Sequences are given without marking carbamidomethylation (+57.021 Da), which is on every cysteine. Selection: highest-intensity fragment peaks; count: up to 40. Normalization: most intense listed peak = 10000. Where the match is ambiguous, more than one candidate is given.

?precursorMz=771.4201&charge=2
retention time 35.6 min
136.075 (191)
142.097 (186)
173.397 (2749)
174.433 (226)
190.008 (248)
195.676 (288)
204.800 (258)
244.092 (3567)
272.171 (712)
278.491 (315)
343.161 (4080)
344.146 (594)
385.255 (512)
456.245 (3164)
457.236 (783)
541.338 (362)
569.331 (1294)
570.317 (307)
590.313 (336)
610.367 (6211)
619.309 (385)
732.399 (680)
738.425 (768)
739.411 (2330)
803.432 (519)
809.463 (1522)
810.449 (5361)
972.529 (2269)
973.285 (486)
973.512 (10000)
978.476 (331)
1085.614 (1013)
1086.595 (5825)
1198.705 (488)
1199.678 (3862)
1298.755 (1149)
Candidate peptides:
1. DQVLLYAQ[Deamidated]PGALPR | 99%
Mods: deamidation on Q8
Elemental formula: C70H112N18O21
Precursor mass error: +0.5 ppm
Bond coverage: 9 of 13
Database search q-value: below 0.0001
Peak labels: y2 272.171; y3 385.255; y6 610.367; y7 739.411; y8 810.449; y9 973.512; y10 1086.595; y11 1199.678; y12 1298.755; b2 244.092; b3 343.161; b4 456.245; b5 569.331; b6 732.399; b7 803.432; a5 541.338; imm Y 136.075

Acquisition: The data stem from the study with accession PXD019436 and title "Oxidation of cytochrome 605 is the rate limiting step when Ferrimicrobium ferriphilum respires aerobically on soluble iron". Biological source: Ferrimicrobium acidiphilum DSM 19497. Recorded for this sample: run type: fraction series; strain: DSM 19497; material: cells; fraction: basic reverse phase fraction 08. The digestion used trypsin. Acquired on Orbitrap Fusion with HCD.